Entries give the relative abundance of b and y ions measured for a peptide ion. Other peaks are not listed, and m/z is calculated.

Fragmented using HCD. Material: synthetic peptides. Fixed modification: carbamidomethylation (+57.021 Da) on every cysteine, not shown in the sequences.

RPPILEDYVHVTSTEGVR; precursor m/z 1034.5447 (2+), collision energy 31
* 1911.9811;18% y17
* 1893.9705;11% b17
* 1814.9283;22% y16
* 1737.8806;19% b15
* 1717.8755;4% y15
* 1604.7915;6% y14
* 1491.7074;5% y13
* 1362.6648;17% y12
* 1319.7107;12% b11
* 1247.6378;97% y11
* 1220.6422;11% b10
* 1084.5746;9% y10
* 1083.5834;16% b9
* 985.5061;14% y9
* 984.5149;5% b8
* 956.4942;79% y17^2+
* 947.4889;16% b17^2+
* 907.9678;4% y16^2+
* 897.9547;21% b16^2+
* 869.4440;6% b15^2+
* 859.4414;2% y15^2+
* 848.4472;6% y8
* 821.4516;100% b7
* 802.8994;3% y14^2+
* 754.3988;4% b13^2+
* 749.3788;6% y7
* 710.8828;12% b12^2+
* 706.4246;14% b6
* 660.3589;6% b11^2+
* 648.3311;4% y6
* 610.8248;23% b10^2+
* 577.3820;3% b5
* 561.2991;3% y5
* 464.2980;4% b4
* 460.2514;4% y4
* 331.2088;42% y3
* 254.1611;24% b2
* 175.1190;28% y1

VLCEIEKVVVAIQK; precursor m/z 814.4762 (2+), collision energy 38
* 1415.7926;15% y12
* 1255.7620;15% y11
* 1240.6970;16% b11
* 1169.6599;16% b10
* 1126.7194;28% y10
* 1070.5914;56% b9
* 1013.6354;44% y9
* 971.5230;98% b8
* 884.5928;35% y8
* 872.4546;60% b7
* 756.4978;38% y7
* 744.3597;46% b6
* 708.4000;23% y12^2+
* 657.4294;51% y6
* 615.3171;41% b5
* 558.3610;54% y5
* 502.2330;100% b4
* 486.2652;14% b8^2+
* 459.2926;77% y4
* 436.7310;10% b7^2+
* 388.2554;49% y3
* 373.1904;100% b3
* 275.1714;96% y2
* 213.1598;88% b2
* 147.1128;74% y1

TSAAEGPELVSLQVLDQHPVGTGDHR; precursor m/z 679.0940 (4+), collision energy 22
* 1283.6478;5% b13
* 1155.5892;2% b12
* 1127.5824;2% y21^2+
* 1103.5341;2% y10
* 1042.5051;10% b11
* 986.0240;3% y18^2+
* 955.4731;19% b10
* 938.4760;3% b18^2+
* 929.4819;18% y17^2+
* 879.9478;73% y16^2+
* 871.4403;10% y25^3+
* 856.4047;30% b9
* 842.4296;19% y24^3+
* 838.4166;16% y8
* 836.4317;26% y15^2+
* 818.7505;10% y23^3+
* 795.0715;13% y22^3+
* 779.8896;83% y14^2+
* 752.0573;16% y21^3+
* 743.3206;18% b8
* 733.0502;11% y20^3+
* 715.8604;70% y13^2+
* 666.3262;100% y12^2+
* 657.6851;2% y18^3+
* 619.9904;10% y17^3+
* 609.7842;43% y11^2+
* 586.9676;13% y16^3+
* 557.9569;11% y15^3+
* 552.2707;12% y10^2+
* 520.2622;7% y14^3+
* 517.2253;4% b6
* 488.2414;5% y9^2+
* 477.5760;5% y13^3+
* 460.2038;16% b5
* 419.7119;5% y8^2+
* 331.1612;10% b4
* 312.1779;19% y2
* 260.1241;6% b3
* 189.0870;12% b2
* 175.1190;2% y1

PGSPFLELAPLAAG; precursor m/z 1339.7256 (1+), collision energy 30
* 1264.6936;8% b13
* 1193.6565;11% b12
* 1122.6194;10% b11
* 1009.5353;10% b10
* 912.4825;100% b9
* 841.4454;69% b8
* 741.4141;3% y8
* 728.3614;86% b7
* 599.3188;59% b6
* 499.2875;11% y6
* 486.2347;41% b5
* 428.2504;33% y5
* 339.1663;6% b4
* 242.1135;29% b3
* 155.0815;5% b2

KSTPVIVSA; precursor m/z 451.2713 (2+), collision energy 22
* 812.4876;12% b8
* 725.4556;100% b7
* 626.3872;71% b6
* 585.3607;3% y6
* 513.3031;12% b5
* 406.7475;20% b8^2+
* 389.2395;3% y4
* 363.2314;24% b7^2+
* 317.1819;4% b3
* 313.6972;8% b6^2+
* 276.1554;16% y3
* 216.1343;1% b2
* 177.0870;87% y2

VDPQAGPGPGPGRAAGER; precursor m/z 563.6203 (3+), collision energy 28
* 795.3926;5% y17^2+
* 737.8791;60% y16^2+
* 722.3468;1% b8
* 689.3527;21% y15^2+
* 665.3253;1% b7
* 625.3234;100% y14^2+
* 589.8049;83% y13^2+
* 568.2725;4% b6
* 561.2941;39% y12^2+
* 512.7678;1% y11^2+
* 511.2511;10% b5
* 503.2572;1% y5
* 484.2570;5% y10^2+
* 440.2140;3% b4
* 407.2199;1% y8^2+
* 330.1828;1% y6^2+
* 312.1554;1% b3
* 215.1026;12% b2
* 175.1190;2% y1

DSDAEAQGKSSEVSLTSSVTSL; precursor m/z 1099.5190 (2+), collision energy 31
* 1391.5922;23% b14
* 1304.5601;54% b13
* 1205.4917;54% b12
* 990.4556;29% b20^2+
* 940.9760;54% y19^2+
* 803.3655;100% b16^2+
* 717.2686;47% b7
* 696.2997;58% b14^2+
* 652.7837;35% b13^2+
* 603.2495;37% b12^2+
* 589.2100;58% b6
* 518.1729;58% b5
* 389.1303;44% b4
* 320.1816;71% y3
* 318.0932;42% b3
* 219.1339;36% y2

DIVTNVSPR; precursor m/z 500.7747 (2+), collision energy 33
* 772.4312;77% y7
* 673.3628;100% y6
* 642.3457;1% b6
* 572.3151;36% y5
* 543.2773;1% b5
* 458.2722;14% y4
* 429.2344;2% b4
* 386.7192;1% y7^2+
* 359.2037;19% y3
* 337.1850;2% y6^2+
* 328.1867;6% b3
* 272.1717;7% y2
* 229.1183;45% b2
* 175.1190;3% y1

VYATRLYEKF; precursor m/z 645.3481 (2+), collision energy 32
* 1190.6205;42% y9
* 1124.6099;15% b9
* 1027.5571;100% y8
* 996.5149;99% b8
* 956.5200;18% y7
* 867.4723;32% b7
* 855.4723;5% y6
* 704.4090;12% b6
* 699.3712;3% y5
* 595.8138;21% y9^2+
* 591.3250;11% b5
* 586.2871;3% y4
* 562.8086;5% b9^2+
* 514.2822;4% y8^2+
* 423.2238;6% y3
* 334.1761;6% b3
* 294.1812;30% y2
* 263.1390;35% b2
* 166.0863;14% y1

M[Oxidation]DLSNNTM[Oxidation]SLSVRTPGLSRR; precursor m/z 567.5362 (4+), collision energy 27
* 738.4092;4% y13^2+
* 707.3674;18% y19^3+
* 669.0251;37% y18^3+
* 664.8915;6% y12^2+
* 631.3304;100% y17^3+
* 602.3197;29% y16^3+
* 564.8334;6% y10^2+
* 564.3054;13% y15^3+
* 526.2911;11% y14^3+
* 463.1857;3% b4
* 376.8914;4% y10^3+
* 376.1537;21% b3
* 263.0696;24% b2

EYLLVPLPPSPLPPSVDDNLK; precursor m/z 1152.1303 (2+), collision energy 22
* 1784.9792;5% y17
* 1685.9109;100% y16
* 1475.7740;67% y14
* 1378.7213;3% y13
* 1319.7610;12% b12
* 1194.6365;2% y11
* 1109.6241;2% b10
* 1006.0773;2% y19^2+
* 984.4996;20% y9
* 949.5353;7% y18^2+
* 925.5393;2% b8
* 892.9933;21% y17^2+
* 843.4590;93% y16^2+
* 828.4866;26% b7
* 738.3907;25% y14^2+
* 715.4025;3% b6
* 618.3497;70% b5
* 604.2937;2% y5
* 519.2813;31% b4
* 406.1973;9% b3

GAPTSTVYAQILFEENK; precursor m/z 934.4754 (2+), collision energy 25
* 1739.8850;1% y15
* 1721.8381;1% b16
* 1642.8323;5% y14
* 1607.7952;1% b15
* 1541.7845;12% y13
* 1478.7526;1% b14
* 1454.7526;14% y12
* 1353.7048;20% y11
* 1349.7100;2% b13
* 1254.6365;64% y10
* 1202.6416;4% b12
* 1091.5731;25% y9
* 1089.5575;4% b11
* 1020.5360;13% y8
* 976.4734;3% b10
* 905.9647;2% y16^2+
* 892.4775;9% y7
* 870.4462;100% y15^2+
* 848.4149;6% b9
* 779.3934;15% y6
* 777.3777;5% b8
* 677.3561;1% y11^2+
* 666.3093;18% y5
* 614.3144;9% b7
* 519.2409;12% y4
* 515.2460;4% b6
* 414.1983;5% b5
* 390.1983;5% y3
* 327.1663;5% b4
* 261.1557;5% y2
* 226.1186;2% b3
* 147.1128;2% y1
* 129.0659;1% b2

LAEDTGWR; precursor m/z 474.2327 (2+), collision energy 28
* 834.3741;56% y7
* 763.3369;100% y6
* 634.2944;37% y5
* 519.2674;30% y4
* 418.2197;15% y3
* 314.1711;6% b3
* 185.1284;55% b2
* 175.1190;18% y1